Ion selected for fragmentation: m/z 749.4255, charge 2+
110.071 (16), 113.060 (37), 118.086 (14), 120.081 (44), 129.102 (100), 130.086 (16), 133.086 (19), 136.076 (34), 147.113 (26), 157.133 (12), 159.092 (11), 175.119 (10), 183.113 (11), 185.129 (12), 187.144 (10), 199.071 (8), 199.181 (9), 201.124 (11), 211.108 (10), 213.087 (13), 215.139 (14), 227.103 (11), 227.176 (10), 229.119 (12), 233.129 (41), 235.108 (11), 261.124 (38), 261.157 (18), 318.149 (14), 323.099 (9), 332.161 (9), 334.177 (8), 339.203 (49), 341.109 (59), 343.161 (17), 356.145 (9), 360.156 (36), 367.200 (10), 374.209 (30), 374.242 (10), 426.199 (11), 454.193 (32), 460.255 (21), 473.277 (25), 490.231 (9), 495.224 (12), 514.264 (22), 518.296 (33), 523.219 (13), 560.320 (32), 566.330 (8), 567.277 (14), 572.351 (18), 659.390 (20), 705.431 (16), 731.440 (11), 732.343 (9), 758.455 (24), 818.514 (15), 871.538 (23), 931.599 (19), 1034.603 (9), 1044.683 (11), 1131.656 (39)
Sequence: [Gln->pyro-Glu]-QVGVPYIVVWLNK
Chance of being right: 0.99
Theoretical neutral mass: 1496.8391 Da; Explained intensity: 39%; Bonds covered: 10 of 12; Protein match: Elongation factor Tu (tuf, A0A857DGL7); Position in protein: 125-137
Peak assignments:
ion	m/z
y1-18	129.102
y1-17	130.086
Y immonium	136.076
y1	147.113
W immonium	159.092
a2	183.113
b2	211.108
y2	261.157
a4	339.203
b4	367.200
int(PYI)	374.209
y3	374.242
int(VPYI)	473.277
y4	560.320
y9(2+)	566.330
y5	659.390
y6	758.455
y7	871.538
y8	1034.603
y9	1131.656

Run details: The digesting enzyme was trypsin. Spectra were acquired by HCD fragmentation; the instrument was Orbitrap Exploris 480.